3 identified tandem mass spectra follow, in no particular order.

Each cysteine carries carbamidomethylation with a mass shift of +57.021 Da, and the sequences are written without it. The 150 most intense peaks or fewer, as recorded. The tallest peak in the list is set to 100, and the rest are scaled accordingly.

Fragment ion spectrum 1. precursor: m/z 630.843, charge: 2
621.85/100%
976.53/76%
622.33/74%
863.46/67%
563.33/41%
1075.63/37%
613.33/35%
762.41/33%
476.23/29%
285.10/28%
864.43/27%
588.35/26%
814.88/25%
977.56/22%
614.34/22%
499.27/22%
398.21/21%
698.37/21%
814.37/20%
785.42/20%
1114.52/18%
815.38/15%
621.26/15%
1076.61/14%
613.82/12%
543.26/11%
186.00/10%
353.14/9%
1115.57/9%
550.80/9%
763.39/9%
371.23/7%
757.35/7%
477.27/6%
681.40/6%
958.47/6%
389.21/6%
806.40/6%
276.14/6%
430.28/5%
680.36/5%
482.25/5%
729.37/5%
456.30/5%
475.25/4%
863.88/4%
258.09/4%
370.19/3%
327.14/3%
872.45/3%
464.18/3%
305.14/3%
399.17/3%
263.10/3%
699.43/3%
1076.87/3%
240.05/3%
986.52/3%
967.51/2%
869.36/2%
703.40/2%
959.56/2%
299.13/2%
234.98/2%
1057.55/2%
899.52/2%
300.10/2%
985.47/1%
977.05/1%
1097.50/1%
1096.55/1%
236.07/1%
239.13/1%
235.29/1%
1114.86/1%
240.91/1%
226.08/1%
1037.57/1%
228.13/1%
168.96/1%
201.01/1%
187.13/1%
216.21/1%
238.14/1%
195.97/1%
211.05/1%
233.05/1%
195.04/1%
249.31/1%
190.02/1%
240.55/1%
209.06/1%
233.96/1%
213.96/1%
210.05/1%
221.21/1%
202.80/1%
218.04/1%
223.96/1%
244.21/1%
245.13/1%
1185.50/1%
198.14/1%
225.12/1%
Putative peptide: GQVLTQASSLEK
Certainty: secure
Elemental formula: C53H93N15O20
Matched intensity: 60%
Species: Acidithiobacillus caldus
Annotated peaks: y2 276.14; y3 389.21; y4 476.23; y5 563.33; y7 762.41; y8 863.46; y9 976.53; y10 1075.63; b2 186.00; b3 285.10; b4 398.21; b5 499.27; b7 698.37; b8 785.42; b9 872.45; b11 1114.52; y2-H2O 258.09; y3-H2O 371.23; y9-H2O 958.47; b5-NH3 482.25; b7-H2O 680.36; b7-NH3 681.40; b10-H2O 967.51; a4 370.19; a8 757.35; precursor-H2O++ 621.85; b4 iso1 399.17; y4 iso1 477.27; b7 iso1 699.43; y7 iso1 763.39; y10 iso1 1076.61

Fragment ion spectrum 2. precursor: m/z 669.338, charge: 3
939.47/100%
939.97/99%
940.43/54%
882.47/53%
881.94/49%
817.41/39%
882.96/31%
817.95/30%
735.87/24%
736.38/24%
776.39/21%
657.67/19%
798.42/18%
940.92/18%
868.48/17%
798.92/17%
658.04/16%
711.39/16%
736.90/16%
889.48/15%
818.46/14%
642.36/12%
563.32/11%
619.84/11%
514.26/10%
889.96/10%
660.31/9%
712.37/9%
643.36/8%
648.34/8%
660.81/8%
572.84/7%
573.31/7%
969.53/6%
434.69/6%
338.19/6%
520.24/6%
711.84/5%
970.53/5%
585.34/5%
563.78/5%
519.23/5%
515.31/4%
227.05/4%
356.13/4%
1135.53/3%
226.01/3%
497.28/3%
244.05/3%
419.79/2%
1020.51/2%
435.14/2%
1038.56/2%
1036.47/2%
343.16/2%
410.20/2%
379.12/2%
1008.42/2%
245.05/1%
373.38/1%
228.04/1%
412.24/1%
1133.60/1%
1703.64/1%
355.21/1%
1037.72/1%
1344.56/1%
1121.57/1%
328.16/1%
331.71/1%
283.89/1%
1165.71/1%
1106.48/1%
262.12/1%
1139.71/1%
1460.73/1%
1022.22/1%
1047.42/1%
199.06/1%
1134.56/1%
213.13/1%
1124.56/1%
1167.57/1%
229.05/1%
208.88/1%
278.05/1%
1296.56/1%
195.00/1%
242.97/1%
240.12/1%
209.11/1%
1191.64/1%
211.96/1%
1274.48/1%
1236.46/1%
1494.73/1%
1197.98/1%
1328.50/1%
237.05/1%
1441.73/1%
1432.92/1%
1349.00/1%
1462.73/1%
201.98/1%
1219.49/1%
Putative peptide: KDEYMTLRTPEGAPLER
Certainty: secure
Elemental formula: C86H140N24O29S
Matched intensity: 35%
Species: Acidithiobacillus caldus
Annotated peaks: y4 514.26; y5 585.34; y6 642.36; y8 868.48; y8++ 434.69; y9 969.53; y10++ 563.32; y11++ 619.84; y13++ 735.87; y14++ 817.41; y15++ 881.94; y16++ 939.47; b2 244.05; b12++ 711.39; y4-NH3 497.28; b2-H2O 226.01; b2-NH3 227.05; b3-NH3 356.13; y4 iso1 515.31

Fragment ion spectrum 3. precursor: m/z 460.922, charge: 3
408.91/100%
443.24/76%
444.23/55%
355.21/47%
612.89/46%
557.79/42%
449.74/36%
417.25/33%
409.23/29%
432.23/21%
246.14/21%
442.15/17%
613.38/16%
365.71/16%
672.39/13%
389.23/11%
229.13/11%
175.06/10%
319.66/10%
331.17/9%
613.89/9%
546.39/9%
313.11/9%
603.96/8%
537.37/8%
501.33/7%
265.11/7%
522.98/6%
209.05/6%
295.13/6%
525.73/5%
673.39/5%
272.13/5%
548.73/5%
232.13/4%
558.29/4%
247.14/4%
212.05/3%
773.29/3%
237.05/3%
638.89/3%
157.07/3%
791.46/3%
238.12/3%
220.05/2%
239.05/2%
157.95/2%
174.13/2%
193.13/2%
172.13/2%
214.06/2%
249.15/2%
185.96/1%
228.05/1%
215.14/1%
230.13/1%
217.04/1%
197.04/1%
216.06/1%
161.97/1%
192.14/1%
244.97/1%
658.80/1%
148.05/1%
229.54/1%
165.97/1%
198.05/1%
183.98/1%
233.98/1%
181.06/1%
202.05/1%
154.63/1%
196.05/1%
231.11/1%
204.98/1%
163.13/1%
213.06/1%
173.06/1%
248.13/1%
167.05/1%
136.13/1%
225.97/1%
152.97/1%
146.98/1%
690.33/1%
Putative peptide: GVPFRDAHAVVGR
Certainty: secure
Elemental formula: C61H97N21O16
Matched intensity: 37%
Species: Acidithiobacillus caldus
Annotated peaks: y1 175.06; y2 232.13; y3 331.17; y5 501.33; y6++ 319.66; y7++ 355.21; y11++ 612.89; y11+++ 408.91; y12+++ 442.15; b6 672.39; b10++ 525.73; y3-H2O 313.11; b12++ or y11-H2O++ 603.96; b6 iso1 673.39

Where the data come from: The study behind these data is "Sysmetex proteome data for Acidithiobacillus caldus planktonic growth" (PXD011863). The sample derives from Acidithiobacillus caldus. Proteins were digested with trypsin. Which instrument? LTQ Orbitrap Elite. Low-resolution MS/MS; allow 0.5 m/z on fragment masses.